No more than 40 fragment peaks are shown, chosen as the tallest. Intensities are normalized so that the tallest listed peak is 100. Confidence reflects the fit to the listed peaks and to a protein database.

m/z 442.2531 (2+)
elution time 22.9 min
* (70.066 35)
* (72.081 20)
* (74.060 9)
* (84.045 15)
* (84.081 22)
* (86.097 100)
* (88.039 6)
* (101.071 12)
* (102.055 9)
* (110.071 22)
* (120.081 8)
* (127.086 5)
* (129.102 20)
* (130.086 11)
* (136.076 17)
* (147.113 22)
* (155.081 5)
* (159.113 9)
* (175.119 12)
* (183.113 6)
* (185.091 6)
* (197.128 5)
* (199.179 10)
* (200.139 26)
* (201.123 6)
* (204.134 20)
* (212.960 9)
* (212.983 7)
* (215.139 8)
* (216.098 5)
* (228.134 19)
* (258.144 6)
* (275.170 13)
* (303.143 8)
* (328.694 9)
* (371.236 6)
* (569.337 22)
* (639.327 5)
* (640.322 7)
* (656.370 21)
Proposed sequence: NLSPTPVR (confidence 90%)
Mods: none; Monoisotopic mass: 882.4923 Da; Precursor error: -0.8 ppm; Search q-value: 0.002; Protein: PPFIA binding protein 1 (PPFIBP1, F1MQQ8); Protein positions: 377-384; Order not fixed by the main ion series: N1-L2, P4-T5, P6-V7
Fragment annotation:
* (70.066 35) imm. P
* (72.081 20) imm. V
* (74.060 9) imm. T
* (84.045 15) unknown
* (84.081 22) unknown
* (86.097 100) imm. L/I
* (88.039 6) unknown
* (101.071 12) unknown
* (102.055 9) unknown
* (110.071 22) unknown
* (120.081 8) unknown
* (127.086 5) unknown
* (129.102 20) unknown
* (130.086 11) unknown
* (136.076 17) unknown
* (147.113 22) unknown
* (155.081 5) unknown
* (159.113 9) unknown
* (175.119 12) y1
* (183.113 6) int. LS-18
* (185.091 6) int. SP
* (197.128 5) int. PV
* (199.179 10) unknown
* (200.139 26) a2
* (201.123 6) int. LS
* (204.134 20) unknown
* (212.960 9) unknown
* (212.983 7) unknown
* (215.139 8) unknown
* (216.098 5) unknown
* (228.134 19) b2
* (258.144 6) unknown
* (275.170 13) unknown
* (303.143 8) unknown
* (328.694 9) y6^2+
* (371.236 6) y3
* (569.337 22) y5
* (639.327 5) unknown
* (640.322 7) unknown
* (656.370 21) y6

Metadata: The sample was taken from Bos taurus. Experimental condition: strain: German Holstein; material: kidney cortex and medulla; medium: total mixed ration, 15% crude protein. Peptides were generated by digestion with trypsin. MS/MS acquired on Q Exactive HF.